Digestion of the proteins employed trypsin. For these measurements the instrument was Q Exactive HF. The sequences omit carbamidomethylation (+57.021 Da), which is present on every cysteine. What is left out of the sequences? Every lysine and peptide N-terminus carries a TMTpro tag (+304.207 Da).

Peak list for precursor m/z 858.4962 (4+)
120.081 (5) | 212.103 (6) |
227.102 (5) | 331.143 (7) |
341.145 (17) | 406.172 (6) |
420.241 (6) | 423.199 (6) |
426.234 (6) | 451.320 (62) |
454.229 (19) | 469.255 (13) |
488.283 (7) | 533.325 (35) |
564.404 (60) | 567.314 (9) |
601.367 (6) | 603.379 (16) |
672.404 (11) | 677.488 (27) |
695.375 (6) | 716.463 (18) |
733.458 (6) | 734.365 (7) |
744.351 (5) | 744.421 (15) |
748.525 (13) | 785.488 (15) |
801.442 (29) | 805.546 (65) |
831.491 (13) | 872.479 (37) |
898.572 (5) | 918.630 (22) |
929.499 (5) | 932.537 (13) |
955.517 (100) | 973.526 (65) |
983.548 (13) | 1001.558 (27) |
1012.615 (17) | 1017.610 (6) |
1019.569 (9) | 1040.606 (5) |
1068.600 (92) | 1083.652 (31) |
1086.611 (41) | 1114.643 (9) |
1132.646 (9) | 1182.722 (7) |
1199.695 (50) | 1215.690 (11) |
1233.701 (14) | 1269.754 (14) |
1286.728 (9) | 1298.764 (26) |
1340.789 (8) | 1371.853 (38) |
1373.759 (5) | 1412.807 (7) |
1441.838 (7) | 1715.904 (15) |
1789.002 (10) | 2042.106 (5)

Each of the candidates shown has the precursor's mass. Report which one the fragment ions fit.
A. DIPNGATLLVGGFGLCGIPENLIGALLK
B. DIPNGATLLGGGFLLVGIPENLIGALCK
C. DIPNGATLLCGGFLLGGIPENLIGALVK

Option A: DIPNGATLLVGGFGLCGIPENLIGALLK. Matched b and y fragment ions: 17 for A, 9 for B and 9 for C.

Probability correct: 0.99
Fragment annotation:
ion	m/z
y1	451.320
y2	564.404
y3	677.488
y4	748.525
y5	805.546
y6	918.630
y10	1371.853
b1	420.241
b2	533.325
b4	744.421
b5	801.442
b6	872.479
b7	973.526
b8	1086.611
b9	1199.695
b10	1298.764
b12	1412.807
b7-H2O	955.517
b8-H2O	1068.600
b18-H2O	2042.106
internal-PN	212.103
internal-PE	227.102
internal-GLC	331.143
internal-PEN	341.145
internal-IPEN	454.229
internal-PENLI	567.314
Imm-F	120.081